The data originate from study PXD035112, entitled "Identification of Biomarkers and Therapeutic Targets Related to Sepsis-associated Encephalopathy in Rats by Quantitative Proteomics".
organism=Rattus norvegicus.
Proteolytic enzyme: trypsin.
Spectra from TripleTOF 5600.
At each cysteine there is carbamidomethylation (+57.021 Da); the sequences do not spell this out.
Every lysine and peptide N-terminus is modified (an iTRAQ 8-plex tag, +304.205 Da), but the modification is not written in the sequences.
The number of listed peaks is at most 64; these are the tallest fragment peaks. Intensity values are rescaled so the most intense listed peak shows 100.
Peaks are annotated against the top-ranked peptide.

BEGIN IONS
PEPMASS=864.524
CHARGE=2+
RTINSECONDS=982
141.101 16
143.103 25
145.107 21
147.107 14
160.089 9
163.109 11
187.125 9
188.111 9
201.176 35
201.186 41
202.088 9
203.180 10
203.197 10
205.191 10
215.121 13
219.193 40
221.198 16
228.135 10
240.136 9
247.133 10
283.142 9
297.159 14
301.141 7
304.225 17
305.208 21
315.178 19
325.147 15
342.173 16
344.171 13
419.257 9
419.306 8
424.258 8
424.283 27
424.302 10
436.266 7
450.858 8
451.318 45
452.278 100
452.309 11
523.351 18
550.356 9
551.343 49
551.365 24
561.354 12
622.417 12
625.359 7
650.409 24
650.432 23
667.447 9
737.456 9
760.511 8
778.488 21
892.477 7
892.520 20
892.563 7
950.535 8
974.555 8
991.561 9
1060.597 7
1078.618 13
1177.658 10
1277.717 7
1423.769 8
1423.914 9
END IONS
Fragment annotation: [(451.318, "y_1 +K"), (737.456, "y_4 +SAQ"), (452.278, "b_1 +F"), (551.343, "b_2 +V"), (650.409, "b_3 +V"), (778.488, "b_4 +Q"), (892.520, "b_5 +N"), (1078.618, "b_7 +VS"), (1277.717, "b_9 +AQ"), (974.555, "b_6-NH3"), (1060.597, "b_7-H2O"), (424.283, "a_1"), (523.351, "a_2"), (622.417, "a_3")]
Leading candidate: FVVQNVSAQK
Posterior probability: 99%
PTMs: only the fixed ones; Formula: C64[13C]14H130N20[15N]2O21; Explained intensity: 35%; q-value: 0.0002; From protein: Heat shock protein 105 kDa (Hsph1, Q66HA8); Protein's organism: Rattus norvegicus